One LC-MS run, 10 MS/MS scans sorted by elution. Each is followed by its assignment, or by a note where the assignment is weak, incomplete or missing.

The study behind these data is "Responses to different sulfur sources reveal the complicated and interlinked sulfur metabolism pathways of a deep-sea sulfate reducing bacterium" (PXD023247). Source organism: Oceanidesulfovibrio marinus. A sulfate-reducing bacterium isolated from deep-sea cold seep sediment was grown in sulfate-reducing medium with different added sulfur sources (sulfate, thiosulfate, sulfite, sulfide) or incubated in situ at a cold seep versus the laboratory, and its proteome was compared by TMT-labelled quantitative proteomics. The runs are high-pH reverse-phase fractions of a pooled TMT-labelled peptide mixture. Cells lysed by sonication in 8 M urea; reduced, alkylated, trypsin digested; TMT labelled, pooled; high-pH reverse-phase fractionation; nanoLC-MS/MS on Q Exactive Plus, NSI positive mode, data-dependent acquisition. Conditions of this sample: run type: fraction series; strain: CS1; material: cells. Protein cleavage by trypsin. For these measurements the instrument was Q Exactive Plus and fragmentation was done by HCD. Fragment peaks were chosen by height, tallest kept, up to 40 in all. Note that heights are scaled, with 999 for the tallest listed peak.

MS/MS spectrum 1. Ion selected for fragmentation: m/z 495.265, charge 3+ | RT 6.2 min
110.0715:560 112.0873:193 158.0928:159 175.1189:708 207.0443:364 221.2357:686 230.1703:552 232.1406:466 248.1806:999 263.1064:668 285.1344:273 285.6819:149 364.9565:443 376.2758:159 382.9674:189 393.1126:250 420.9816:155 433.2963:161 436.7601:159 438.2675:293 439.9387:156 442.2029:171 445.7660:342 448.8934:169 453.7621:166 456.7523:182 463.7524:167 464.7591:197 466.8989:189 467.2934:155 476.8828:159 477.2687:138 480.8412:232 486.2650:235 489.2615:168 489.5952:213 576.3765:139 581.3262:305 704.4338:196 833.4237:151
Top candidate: no confident match

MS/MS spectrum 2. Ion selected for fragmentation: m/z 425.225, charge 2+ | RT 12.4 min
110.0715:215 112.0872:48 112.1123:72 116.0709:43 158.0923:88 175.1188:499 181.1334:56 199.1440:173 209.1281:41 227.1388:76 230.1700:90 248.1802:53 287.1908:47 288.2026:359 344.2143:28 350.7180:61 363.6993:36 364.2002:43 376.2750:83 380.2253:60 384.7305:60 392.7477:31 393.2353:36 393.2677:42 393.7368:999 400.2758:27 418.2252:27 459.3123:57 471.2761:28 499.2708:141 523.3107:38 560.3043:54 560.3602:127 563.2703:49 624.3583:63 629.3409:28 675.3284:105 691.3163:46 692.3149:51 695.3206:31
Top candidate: unassigned

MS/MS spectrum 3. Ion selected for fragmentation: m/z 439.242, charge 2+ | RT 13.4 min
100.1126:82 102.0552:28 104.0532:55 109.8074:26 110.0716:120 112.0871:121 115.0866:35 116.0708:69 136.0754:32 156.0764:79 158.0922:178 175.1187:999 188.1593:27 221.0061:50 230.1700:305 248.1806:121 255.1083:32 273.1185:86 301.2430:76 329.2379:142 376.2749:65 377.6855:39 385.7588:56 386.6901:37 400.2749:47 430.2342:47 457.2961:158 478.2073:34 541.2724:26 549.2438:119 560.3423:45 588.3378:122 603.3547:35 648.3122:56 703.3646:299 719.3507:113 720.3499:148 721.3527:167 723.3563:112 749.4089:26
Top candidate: unknown

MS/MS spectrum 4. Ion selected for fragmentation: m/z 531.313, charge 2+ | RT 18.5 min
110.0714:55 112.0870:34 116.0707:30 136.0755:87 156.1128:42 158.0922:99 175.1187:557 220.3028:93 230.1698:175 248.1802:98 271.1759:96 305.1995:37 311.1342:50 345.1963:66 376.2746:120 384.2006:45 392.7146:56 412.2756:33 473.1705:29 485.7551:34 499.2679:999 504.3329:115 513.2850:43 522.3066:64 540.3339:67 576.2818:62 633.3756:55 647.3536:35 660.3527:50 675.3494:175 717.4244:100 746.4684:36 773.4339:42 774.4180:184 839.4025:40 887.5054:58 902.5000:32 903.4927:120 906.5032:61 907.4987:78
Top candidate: (+229.16)-DSSGVVLR
Certainty: likely, 80%
Lower-ranked matches: something else (long shot, 20%)
Peak assignments:
112.0870	imm(R-NH3)
158.0922	y1-NH3
175.1187	y1
230.1698	whole tag
271.1759	y2-NH3
345.1963	b1
522.3066	prec-H2O 2+
576.2818	b4
647.3536	a5
675.3494	b5
717.4244	y7
774.4180	b6
887.5054	b7

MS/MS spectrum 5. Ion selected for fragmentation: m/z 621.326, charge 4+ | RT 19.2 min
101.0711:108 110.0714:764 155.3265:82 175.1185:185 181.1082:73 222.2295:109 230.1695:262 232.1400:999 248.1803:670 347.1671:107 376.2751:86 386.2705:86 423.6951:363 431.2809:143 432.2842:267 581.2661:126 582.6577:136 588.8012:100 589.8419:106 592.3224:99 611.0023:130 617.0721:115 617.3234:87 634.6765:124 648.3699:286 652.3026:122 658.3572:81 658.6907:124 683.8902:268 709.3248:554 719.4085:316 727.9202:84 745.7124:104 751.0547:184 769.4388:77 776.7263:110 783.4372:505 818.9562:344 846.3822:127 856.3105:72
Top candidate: unassigned

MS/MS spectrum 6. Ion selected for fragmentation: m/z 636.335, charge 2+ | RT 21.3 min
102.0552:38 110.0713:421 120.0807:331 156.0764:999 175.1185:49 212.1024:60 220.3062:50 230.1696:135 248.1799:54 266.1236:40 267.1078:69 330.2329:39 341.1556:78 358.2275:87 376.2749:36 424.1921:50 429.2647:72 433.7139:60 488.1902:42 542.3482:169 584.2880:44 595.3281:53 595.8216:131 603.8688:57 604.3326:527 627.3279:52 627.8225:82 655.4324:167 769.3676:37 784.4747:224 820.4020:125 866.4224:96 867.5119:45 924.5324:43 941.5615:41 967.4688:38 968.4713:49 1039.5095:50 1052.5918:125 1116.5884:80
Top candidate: (+229.16)-AQLM(+15.99)GTYSR
Certainty: long shot, 30%
Lower-ranked matches: something else (likely, 70%)
Peak assignments:
175.1185	y1
230.1696	whole tag
429.2647	b2
542.3482	b3
604.3326	prec-CH4SO 2+
627.3279	prec-H2O 2+
627.8225	prec-NH3 2+

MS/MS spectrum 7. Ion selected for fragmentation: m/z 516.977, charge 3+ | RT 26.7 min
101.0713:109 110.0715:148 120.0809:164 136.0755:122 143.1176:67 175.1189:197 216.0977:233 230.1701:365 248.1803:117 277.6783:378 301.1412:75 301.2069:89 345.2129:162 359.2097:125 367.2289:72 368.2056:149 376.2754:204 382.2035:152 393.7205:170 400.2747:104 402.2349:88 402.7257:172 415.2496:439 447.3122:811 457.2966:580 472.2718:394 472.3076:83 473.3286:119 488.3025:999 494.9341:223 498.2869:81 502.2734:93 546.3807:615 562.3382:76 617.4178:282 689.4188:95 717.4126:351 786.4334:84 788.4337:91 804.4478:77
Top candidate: no confident match

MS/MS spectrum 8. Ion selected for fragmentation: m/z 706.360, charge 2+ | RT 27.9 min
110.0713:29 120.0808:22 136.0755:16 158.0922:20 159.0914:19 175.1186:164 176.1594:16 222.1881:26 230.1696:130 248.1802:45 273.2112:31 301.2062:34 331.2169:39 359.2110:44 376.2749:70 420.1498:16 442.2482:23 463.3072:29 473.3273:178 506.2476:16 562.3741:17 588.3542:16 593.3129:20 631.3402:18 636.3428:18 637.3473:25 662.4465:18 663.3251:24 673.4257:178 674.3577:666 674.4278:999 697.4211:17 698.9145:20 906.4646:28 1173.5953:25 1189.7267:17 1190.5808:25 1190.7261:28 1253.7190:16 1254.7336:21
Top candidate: (+229.16)-EM(+15.99)PALSTFDR
Certainty: toss-up, 40%
Lower-ranked matches: something else (toss-up, 60%)
Peak assignments:
120.0808	imm(F)
158.0922	y1-NH3
175.1186	y1
230.1696	whole tag
331.2169	a1
359.2110	b1
442.2482	b2-CH4SO
506.2476	b2
674.3577	prec-CH4SO 2+
906.4646	y8
1173.5953	b9-CH4SO

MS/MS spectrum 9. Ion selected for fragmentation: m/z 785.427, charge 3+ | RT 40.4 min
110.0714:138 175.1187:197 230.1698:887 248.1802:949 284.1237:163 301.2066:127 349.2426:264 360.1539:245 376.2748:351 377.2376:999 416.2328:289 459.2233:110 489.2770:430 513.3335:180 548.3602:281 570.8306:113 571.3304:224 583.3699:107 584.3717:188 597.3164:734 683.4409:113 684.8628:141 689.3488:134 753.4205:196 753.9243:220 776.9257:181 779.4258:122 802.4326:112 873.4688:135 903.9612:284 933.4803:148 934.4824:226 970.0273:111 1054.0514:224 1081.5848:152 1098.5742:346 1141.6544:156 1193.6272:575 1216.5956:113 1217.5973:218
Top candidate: not identified

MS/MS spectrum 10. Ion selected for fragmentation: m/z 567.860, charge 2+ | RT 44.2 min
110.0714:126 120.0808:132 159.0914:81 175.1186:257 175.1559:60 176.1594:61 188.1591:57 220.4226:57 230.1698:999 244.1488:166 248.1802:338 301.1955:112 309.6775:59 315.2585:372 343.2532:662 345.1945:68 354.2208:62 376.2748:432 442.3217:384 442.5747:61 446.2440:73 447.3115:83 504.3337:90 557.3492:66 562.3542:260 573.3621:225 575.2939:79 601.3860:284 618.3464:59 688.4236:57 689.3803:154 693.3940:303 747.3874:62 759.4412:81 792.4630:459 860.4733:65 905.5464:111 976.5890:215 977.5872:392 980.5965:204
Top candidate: not identified